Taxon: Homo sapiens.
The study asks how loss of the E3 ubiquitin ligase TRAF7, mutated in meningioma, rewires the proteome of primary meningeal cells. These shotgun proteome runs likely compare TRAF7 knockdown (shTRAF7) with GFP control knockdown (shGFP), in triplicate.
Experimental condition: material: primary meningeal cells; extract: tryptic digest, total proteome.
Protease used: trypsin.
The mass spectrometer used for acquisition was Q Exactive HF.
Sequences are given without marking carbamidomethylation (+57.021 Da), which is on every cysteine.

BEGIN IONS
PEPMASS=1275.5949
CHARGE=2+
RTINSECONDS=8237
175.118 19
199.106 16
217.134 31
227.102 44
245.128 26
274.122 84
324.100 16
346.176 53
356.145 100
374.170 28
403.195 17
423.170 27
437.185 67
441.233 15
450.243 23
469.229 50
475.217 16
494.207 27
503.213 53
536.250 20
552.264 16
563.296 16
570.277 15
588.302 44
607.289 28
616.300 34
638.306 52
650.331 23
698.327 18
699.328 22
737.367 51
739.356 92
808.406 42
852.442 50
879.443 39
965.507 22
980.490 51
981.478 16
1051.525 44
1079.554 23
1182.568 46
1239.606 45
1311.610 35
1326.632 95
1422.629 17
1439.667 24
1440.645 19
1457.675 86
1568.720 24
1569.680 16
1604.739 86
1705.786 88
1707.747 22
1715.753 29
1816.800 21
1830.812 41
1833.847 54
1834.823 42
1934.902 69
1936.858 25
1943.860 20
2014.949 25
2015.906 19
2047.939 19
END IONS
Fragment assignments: 175.118 = y1 +R | 450.243 = y3 +FQ | 638.306 = y5 +GM | 739.356 = y6 +T | 852.442 = y7 +I | 965.507 = y8 +L | 1079.554 = y9 +N | 1239.606 = y10 +C | 1326.632 = y11 +S | 1457.675 = y12 +M | 1604.739 = y13 +F | 1705.786 = y14 +T | 1833.847 = y15 +Q | 1934.902 = y16 +T | 2047.939 = y17 +L | 245.128 = b2 +FP | 374.170 = b3 +E | 503.213 = b4 +E | 616.300 = b5 +L | 1311.610 = b11 | 1439.667 = y12-H2O | 1440.645 = y12-NH3 | 1816.800 = y15-NH3 | 699.328 = b6-H2O | 217.134 = a2 | 346.176 = a3 | 475.217 = a4 | 588.302 = a5 | 199.106 = PE-CO internal | 227.102 = PE internal | 356.145 = PEE internal | 437.185 = TGMF internal | 469.229 = PEEL internal | 570.277 = PEELT internal
Matches:
* FPEELTQTFMSCNLITGMFQR [near certain]
Calculated mass: 2549.1753 Da
Matched intensity: 63%
Cleavages seen: 17 of 20
Protein: Elongation factor 1-gamma (EEF1G, P26641)
Location: 328-348
Residues whose order the peaks leave open: F1-P2, G17-M18, F19-Q20